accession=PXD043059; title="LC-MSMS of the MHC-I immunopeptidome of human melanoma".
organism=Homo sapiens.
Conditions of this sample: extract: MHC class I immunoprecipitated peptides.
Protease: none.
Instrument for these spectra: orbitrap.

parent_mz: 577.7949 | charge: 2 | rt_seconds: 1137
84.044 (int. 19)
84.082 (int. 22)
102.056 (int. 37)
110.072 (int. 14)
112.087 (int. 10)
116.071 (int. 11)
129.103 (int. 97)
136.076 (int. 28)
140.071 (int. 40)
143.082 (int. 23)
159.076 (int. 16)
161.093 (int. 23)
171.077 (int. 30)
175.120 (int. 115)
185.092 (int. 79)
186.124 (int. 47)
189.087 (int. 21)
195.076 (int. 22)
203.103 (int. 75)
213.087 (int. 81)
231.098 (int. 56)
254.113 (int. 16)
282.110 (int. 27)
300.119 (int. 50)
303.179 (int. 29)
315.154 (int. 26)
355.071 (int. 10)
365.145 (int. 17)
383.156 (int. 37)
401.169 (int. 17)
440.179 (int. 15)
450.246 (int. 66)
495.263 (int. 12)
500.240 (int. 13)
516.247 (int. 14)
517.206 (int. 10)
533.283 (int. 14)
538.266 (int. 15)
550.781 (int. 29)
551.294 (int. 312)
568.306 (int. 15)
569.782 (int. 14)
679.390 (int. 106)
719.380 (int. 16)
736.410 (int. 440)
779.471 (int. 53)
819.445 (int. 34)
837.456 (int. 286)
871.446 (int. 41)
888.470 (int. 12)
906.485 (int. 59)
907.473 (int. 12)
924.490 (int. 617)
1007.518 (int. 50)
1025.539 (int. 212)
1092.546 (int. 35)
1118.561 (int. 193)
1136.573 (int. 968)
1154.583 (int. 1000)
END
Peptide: ETSTGKTFQR
ID confidence: 99%
Modifications: none; Molecular formula: C48H79N15O18; Theoretical neutral mass: 1153.5728 Da; Precursor mass error: +2.2 ppm; Explained intensity: 67%; Bond coverage: 9 of 9; Protein: Ubiquitin carboxyl-terminal hydrolase 24 (USP24, Q9UPU5); Residues: 2549-2558; Residues the ladder does not order: none
Identified fragments:
parent: 1154.583
y8: 924.490
y6: 736.410
y4: 551.294
y7: 837.456
y9: 1025.539
y1: 175.120
y5: 679.390
b2-H2O: 213.087
a2: 203.103
y3: 450.246
y8-H2O: 906.485
b2: 231.098
y9-H2O: 1007.518
b3-H2O: 300.119
internal-GK: 186.124
a1: 102.056
y7-H2O: 819.445
internal-TS-H2O: 171.077
y2: 303.179
internal-TS-CO: 161.093
imm K-NH3: 84.082
internal-TS: 189.087
imm E-H2O: 84.044
b4-H2O: 401.169
y6-NH3: 719.380
internal-TG: 159.076
y4-H2O: 533.283
imm R-NH3: 112.087